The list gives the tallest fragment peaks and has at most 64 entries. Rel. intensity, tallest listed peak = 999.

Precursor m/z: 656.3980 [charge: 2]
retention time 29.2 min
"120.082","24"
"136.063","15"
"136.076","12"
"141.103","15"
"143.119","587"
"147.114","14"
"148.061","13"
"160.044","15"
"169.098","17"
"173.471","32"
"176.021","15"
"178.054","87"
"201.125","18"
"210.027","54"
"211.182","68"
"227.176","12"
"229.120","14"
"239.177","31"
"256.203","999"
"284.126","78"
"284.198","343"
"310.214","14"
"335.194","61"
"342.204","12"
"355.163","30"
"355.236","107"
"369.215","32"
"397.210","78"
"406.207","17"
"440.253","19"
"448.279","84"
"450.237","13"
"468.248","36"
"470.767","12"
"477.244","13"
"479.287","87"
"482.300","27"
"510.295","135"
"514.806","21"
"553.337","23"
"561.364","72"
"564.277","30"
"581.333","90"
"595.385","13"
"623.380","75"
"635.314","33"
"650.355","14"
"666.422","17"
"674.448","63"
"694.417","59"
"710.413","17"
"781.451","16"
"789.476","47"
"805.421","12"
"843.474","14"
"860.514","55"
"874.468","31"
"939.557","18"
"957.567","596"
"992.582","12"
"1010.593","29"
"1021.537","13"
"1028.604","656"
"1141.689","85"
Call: [+57.0215]-LIAPADILISTK
Match probability: 80%
Other candidates: something else 20%
Peak labels:
"120.082","24" = ?
"136.063","15" = ?
"136.076","12" = ?
"141.103","15" = int AP-CO
"143.119","587" = a1
"147.114","14" = y1
"148.061","13" = ?
"160.044","15" = ?
"169.098","17" = int AP
"173.471","32" = ?
"176.021","15" = ?
"178.054","87" = ?
"201.125","18" = int IS
"210.027","54" = ?
"211.182","68" = ?
"227.176","12" = int IL
"229.120","14" = int DI
"239.177","31" = ?
"256.203","999" = a2
"284.126","78" = int PAD
"284.198","343" = b2
"310.214","14" = ?
"335.194","61" = y3
"342.204","12" = int DIL
"355.163","30" = int APAD
"355.236","107" = b3
"369.215","32" = ?
"397.210","78" = int PADI
"406.207","17" = ?
"440.253","19" = ?
"448.279","84" = y4
"450.237","13" = ?
"468.248","36" = ?
"470.767","12" = ?
"477.244","13" = ?
"479.287","87" = y9^2+
"482.300","27" = ?
"510.295","135" = int PADIL
"514.806","21" = y10^2+
"553.337","23" = ?
"561.364","72" = y5
"564.277","30" = ?
"581.333","90" = ?
"595.385","13" = ?
"623.380","75" = int PADILI
"635.314","33" = ?
"650.355","14" = ?
"666.422","17" = ?
"674.448","63" = y6
"694.417","59" = ?
"710.413","17" = ?
"781.451","16" = ?
"789.476","47" = y7
"805.421","12" = ?
"843.474","14" = ?
"860.514","55" = y8
"874.468","31" = ?
"939.557","18" = y9-H2O
"957.567","596" = y9
"992.582","12" = ?
"1010.593","29" = y10-H2O
"1021.537","13" = ?
"1028.604","656" = y10
"1141.689","85" = y11

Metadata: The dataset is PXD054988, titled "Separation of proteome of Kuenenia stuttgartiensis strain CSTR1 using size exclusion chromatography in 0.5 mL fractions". Sampled organism(s): Candidatus Kuenenia stuttgartensis. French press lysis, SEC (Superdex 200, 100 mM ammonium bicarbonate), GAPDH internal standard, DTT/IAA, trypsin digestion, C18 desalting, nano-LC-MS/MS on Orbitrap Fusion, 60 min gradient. Sample conditions: run type: fraction series; strain: CSTR1; material: cell extract; extract: size exclusion fraction F4 (0.5 mL); fraction: F4. Peptides were produced with trypsin as the protease. Fragmentation: HCD; instrument: Orbitrap Fusion.